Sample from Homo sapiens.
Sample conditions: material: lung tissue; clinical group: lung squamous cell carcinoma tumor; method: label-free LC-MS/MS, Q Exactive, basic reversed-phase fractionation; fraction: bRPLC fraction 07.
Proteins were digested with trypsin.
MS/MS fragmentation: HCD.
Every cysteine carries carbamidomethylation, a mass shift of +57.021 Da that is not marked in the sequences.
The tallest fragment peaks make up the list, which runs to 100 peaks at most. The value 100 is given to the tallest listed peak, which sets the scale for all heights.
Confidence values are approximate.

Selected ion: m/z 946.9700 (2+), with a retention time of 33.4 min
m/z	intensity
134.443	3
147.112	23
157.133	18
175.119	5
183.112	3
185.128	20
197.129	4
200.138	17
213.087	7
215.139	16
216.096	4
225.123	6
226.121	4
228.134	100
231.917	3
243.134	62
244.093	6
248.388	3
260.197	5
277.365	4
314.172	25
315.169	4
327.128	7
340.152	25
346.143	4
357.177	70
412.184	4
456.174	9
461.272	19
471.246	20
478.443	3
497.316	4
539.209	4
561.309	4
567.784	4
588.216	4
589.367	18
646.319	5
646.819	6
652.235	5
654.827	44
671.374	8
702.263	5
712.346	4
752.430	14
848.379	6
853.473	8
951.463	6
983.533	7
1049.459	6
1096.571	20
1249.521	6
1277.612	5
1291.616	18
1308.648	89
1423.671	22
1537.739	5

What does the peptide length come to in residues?
The peptide is 16 residues long.

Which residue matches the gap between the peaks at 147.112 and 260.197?
The spacing of 113.085 matches leucine or isoleucine (L/I), whose residue mass is 113.084.

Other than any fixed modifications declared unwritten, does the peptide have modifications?
Yes. The peptide carries the following: carbamylation on the N-terminus.

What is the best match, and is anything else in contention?
1. (+43.01)-ALELDPDNETYKSNLK, 0.99

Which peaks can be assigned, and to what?
  147.11 y1
  200.14 a2
  213.09 int. DP
  215.14 int. LE-CO
  225.12 int. LE-H2O
  228.13 b2
  243.13 int. LE
  244.09 int. NE
  260.20 y2
  327.13 int. PDN
  357.18 b3
  456.17 int. PDNE
  461.27 y4
  471.25 int. LELD
  589.37 y5
  654.83 y11++
  712.35 y12++
  752.43 y6
  853.47 y7
  1096.57 y9
  1291.62 y11-NH3
  1308.65 y11
  1423.67 y12

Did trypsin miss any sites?
The count is 1, after K12.